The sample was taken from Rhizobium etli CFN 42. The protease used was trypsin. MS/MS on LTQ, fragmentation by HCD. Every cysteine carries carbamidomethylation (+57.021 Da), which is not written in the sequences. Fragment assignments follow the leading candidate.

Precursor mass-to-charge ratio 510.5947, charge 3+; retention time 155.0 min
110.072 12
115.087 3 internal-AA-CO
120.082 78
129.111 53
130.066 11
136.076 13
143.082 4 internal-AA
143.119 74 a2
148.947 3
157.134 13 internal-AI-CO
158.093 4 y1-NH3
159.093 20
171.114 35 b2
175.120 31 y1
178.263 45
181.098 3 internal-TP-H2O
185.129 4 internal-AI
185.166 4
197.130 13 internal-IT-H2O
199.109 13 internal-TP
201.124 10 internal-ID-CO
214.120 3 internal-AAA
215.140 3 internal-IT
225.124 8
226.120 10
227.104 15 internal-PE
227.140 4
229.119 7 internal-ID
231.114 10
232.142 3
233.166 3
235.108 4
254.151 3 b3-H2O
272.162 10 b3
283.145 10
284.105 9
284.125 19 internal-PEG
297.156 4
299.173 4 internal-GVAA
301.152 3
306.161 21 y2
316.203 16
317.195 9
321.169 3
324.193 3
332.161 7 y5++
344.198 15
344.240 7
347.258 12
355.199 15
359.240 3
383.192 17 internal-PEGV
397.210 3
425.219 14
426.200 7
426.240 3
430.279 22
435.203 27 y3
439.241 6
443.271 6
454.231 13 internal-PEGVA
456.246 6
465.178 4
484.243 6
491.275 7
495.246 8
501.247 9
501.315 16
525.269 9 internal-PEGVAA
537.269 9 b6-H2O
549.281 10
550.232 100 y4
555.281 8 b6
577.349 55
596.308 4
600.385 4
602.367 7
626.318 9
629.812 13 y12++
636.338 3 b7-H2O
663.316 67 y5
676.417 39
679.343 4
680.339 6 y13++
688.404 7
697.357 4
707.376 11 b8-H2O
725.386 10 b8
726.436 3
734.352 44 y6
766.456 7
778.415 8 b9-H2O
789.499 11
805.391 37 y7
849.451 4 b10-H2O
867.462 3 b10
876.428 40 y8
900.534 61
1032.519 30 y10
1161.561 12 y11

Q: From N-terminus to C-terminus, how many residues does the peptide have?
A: A total of 15 residues.

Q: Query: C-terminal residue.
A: Arginine, i.e. R.

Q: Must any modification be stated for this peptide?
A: No, there is none to report.

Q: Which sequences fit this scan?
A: GITPEGVAAAIDEMR
ID confidence: 99%
Next best: none in contention

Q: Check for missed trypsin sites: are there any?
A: Missed cleavages: none.

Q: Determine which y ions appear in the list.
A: y1, y2, y3, y4, y5, y6, y7, y8, y10, y11, y12 and y13.

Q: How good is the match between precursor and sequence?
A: The theoretical m/z is 510.5925, which gives an error of +4.4 ppm.